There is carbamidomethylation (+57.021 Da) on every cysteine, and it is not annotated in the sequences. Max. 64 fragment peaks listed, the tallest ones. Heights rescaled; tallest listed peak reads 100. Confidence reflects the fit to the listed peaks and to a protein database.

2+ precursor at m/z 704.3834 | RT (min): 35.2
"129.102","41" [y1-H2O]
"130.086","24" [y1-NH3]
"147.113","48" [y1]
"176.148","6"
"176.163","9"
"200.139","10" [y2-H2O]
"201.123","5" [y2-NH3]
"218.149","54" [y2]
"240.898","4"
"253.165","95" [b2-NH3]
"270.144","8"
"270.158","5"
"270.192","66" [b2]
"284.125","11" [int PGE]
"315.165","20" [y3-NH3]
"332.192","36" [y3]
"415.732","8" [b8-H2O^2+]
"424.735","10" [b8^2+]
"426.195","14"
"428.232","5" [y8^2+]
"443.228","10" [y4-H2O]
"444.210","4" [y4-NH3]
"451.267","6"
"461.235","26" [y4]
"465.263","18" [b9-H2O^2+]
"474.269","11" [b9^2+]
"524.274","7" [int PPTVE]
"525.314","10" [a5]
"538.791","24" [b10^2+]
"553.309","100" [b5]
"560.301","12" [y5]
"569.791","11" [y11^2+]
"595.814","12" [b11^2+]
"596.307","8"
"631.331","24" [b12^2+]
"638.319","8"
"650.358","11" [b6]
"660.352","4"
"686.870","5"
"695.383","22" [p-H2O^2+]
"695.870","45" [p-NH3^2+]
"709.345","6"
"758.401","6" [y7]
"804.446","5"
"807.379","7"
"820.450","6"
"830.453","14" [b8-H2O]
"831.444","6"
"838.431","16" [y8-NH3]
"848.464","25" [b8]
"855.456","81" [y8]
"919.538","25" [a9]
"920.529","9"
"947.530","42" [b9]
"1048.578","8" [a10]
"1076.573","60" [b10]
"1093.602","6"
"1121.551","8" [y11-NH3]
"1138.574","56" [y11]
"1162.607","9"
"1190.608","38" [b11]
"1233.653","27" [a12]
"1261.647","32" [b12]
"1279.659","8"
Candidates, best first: {"LRPGEPPTVENAK": 0.99}
Formula: C61H102N18O20 | Error: +0.3 ppm | Intensity explained: 90% | Cleavages seen: 8 of 12 | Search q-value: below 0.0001 | Protein match: DNA-directed RNA polymerase subunit beta (rpoB, A0ABM5M3Q1) | Location: 240-252

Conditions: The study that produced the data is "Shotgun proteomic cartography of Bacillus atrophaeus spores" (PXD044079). Species: Bacillus atrophaeus ATCC 9372. Experimental condition: strain: ATCC 9372; material: spores; extract: SDS-PAGE single band, trypsin digest. Protease: trypsin. Spectra were acquired on Q Exactive HF.